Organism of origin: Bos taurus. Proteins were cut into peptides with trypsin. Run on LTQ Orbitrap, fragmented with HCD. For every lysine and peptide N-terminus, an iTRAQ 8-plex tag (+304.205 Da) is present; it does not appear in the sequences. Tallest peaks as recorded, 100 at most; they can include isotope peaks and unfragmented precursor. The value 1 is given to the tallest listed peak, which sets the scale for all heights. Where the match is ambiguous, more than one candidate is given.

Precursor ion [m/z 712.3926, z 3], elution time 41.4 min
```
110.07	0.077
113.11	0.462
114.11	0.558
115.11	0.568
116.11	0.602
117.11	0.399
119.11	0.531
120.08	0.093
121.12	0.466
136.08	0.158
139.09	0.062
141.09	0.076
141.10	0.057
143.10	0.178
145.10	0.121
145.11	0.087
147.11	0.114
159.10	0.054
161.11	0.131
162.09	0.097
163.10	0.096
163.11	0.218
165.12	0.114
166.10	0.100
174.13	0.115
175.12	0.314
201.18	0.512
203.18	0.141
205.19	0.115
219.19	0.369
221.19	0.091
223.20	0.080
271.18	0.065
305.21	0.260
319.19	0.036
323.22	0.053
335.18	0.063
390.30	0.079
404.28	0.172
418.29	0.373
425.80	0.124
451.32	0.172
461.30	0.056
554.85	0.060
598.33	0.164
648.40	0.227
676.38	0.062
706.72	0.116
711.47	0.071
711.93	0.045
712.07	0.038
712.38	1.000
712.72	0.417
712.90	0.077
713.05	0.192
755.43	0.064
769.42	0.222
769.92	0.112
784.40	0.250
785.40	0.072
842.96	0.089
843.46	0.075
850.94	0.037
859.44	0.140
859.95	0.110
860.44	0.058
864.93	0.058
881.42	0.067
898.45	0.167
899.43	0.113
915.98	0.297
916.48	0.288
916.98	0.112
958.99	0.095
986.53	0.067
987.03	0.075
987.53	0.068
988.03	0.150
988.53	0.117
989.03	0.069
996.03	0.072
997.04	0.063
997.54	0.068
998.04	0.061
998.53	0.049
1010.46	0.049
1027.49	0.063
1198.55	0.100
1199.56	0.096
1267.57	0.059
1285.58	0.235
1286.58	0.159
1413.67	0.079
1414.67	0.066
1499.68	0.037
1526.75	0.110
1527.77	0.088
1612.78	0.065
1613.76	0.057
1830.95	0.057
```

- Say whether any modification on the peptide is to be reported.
  Negative.

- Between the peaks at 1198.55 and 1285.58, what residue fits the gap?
  Gap 87.03: serine (S), residue mass 87.03.

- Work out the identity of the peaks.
  175.12 y1 +R; 598.33 y4 +FYL; 784.40 y6 +GE; 898.45 y7 +N; 1027.49 y8 +E; 1198.55 y10 +GN; 1285.58 y11 +S; 859.44 y12^2+ +K; 418.29 b1 +I; 425.80 b2^2+ +K; 554.85 b5^2+ +SGN; 676.38 b7^2+ +EN; 769.42 b9^2+ +GE; 842.96 b10^2+ +F; 271.18 y2-17; 881.42 y7-17; 1010.46 y8-17; 1267.57 y11-18; 850.94 y12-17^2+; 1830.95 b11-17; 915.98 b11-17^2+; 390.30 a1; 706.72 parent-17^3+; 136.08 Imm-Y; 113.11 reporter ion; 114.11 reporter ion; 115.11 reporter ion; 116.11 reporter ion; 117.11 reporter ion; 119.11 reporter ion; 121.12 reporter ion; 769.92 b9^2+ iso1; 785.40 y6 iso1; 843.46 b10^2+ iso1; 916.48 b11-17^2+ iso1; 916.98 b11-17^2+ iso2; 1199.56 y10 iso1; 1286.58 y11 iso1

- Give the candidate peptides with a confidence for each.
  IKSGNENGEFYLR (0.99)

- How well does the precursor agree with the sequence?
  The computed m/z is 712.3950; the error is therefore -3.4 ppm.

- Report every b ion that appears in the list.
  b1, b2, b5, b7, b9 and b10.

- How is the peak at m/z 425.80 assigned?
  m/z 425.80 is due to b2^2+, that is, the first 2 residues (IK), charge 2+.

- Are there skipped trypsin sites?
  Total missed: 1 (after K2).